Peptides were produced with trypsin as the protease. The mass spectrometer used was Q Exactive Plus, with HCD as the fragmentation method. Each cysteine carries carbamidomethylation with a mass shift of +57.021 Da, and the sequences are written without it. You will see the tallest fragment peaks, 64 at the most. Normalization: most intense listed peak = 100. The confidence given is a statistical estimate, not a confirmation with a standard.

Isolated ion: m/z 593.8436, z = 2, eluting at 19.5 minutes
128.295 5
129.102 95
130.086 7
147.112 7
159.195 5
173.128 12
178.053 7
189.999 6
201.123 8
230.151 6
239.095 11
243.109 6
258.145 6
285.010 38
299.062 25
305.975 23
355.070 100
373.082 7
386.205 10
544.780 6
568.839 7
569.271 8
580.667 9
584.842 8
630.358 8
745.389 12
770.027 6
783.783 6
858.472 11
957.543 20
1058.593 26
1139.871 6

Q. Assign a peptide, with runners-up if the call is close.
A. KTVIDLNQQK
Match confidence: 0.99

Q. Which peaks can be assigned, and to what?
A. {"129.102": "y1-H2O", "130.086": "y1-NH3", "147.112": "y1", "230.151": "b2", "258.145": "y2-NH3", "386.205": "y3-NH3", "584.842": "prec-H2O^2", "630.358": "y5", "745.389": "y6", "858.472": "y7", "957.543": "y8", "1058.593": "y9"}

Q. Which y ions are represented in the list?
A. y1, y5, y6, y7, y8 and y9.

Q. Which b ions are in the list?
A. b2.